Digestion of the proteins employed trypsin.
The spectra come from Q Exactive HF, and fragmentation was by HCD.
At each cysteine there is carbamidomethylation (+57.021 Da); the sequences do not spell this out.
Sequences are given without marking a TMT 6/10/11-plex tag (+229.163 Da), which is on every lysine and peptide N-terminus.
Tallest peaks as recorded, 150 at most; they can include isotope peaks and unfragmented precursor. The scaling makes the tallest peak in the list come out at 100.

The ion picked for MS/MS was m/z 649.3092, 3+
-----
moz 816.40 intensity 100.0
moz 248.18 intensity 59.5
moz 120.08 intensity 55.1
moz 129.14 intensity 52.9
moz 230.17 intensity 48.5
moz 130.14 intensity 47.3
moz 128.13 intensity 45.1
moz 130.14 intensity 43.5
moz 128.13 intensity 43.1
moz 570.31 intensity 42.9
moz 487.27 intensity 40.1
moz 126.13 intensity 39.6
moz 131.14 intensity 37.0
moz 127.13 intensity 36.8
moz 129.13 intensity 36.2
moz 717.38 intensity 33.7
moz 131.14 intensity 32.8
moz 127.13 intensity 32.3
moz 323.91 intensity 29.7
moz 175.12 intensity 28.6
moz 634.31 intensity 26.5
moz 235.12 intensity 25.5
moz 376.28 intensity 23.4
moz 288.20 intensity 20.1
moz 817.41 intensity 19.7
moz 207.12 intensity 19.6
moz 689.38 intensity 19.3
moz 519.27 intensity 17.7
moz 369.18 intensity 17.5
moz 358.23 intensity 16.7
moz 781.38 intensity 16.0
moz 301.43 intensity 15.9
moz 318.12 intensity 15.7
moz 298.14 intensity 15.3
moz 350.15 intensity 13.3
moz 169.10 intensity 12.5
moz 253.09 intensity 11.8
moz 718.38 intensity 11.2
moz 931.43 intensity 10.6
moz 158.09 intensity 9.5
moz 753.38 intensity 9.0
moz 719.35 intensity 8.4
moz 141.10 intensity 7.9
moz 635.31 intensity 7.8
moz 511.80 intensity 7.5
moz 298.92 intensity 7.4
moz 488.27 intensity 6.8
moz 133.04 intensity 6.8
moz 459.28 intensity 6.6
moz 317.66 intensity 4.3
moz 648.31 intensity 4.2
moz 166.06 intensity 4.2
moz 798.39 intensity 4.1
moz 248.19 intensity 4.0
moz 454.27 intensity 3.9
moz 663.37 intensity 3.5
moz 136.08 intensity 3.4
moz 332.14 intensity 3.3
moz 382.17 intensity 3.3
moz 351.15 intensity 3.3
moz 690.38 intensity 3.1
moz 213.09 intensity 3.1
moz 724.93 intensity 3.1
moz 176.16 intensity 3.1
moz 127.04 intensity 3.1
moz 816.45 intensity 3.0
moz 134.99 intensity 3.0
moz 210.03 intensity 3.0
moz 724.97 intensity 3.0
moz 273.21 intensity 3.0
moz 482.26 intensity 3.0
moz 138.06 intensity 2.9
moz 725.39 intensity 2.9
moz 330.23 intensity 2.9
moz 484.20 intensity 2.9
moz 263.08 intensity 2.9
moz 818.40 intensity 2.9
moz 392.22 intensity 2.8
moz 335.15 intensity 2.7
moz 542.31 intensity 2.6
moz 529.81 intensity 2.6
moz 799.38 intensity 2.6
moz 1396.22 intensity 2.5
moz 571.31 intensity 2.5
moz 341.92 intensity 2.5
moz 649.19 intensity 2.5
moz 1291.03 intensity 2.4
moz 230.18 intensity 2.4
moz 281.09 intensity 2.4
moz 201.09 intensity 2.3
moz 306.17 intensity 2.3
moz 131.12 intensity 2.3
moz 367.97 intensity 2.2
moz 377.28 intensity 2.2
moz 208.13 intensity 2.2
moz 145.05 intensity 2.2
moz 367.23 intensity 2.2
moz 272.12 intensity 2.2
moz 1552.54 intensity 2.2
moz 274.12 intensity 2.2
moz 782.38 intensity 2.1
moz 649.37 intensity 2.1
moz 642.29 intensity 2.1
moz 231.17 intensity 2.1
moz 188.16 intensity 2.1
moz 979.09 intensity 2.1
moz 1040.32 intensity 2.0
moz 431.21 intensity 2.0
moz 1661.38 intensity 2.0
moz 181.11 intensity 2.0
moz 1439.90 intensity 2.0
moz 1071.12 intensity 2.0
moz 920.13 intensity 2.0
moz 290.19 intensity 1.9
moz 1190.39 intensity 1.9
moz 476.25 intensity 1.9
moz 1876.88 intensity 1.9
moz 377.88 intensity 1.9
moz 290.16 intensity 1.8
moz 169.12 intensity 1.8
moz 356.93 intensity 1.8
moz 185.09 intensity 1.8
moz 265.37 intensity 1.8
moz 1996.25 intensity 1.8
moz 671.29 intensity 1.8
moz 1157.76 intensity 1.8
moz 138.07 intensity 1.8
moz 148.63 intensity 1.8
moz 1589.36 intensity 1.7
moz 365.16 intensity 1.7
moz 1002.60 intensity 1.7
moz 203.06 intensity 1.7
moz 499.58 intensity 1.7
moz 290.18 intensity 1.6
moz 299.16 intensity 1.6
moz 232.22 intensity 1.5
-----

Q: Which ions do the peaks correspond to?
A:
mz,ion
175.12,y1+ +R
335.15,y2+ +C
519.27,y4+ +AL
719.35,y6+ +AE
816.40,y7+ +P
931.43,y8+ +D
358.23,b1+ +Q
487.27,b2+ +E
634.31,b3+ +M[+15.9949]
781.38,b4+ +F
158.09,y1-NH3+
318.12,y2-NH3+
431.21,y3-NH3+
798.39,y7-H2O+
799.38,y7-NH3+
570.31,b3-CH4SO+
717.38,b4-CH4SO+
330.23,a1+
459.28,a2+
753.38,a4+
272.12,internal AEA
298.14,internal PAE
350.15,internal PHD
369.18,internal PAEA
482.26,internal PAEAL
642.29,internal PAEALC
120.08,Imm-F
133.04,Imm-C(cam)
230.17,cleaved tag
126.13,reporter
127.13,reporter
127.13,reporter
128.13,reporter
128.13,reporter
129.13,reporter
129.14,reporter
130.14,reporter
130.14,reporter
131.14,reporter
131.14,reporter
231.17,cleaved tag M+1
351.15,internal PHD M+1
488.27,b2+ M+1
571.31,b3-CH4SO+ M+1
635.31,b3+ M+1
718.38,b4-CH4SO+ M+1
782.38,b4+ M+1
817.41,y7+ M+1
818.40,y7+ M+2

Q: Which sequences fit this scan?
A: QEM[+15.9949]FPHDPAEALCR, firm

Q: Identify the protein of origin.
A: Protein phosphatase 1E (Ppm1e, Q80TL0), residues 292 to 305.

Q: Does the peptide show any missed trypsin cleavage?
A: No site was missed.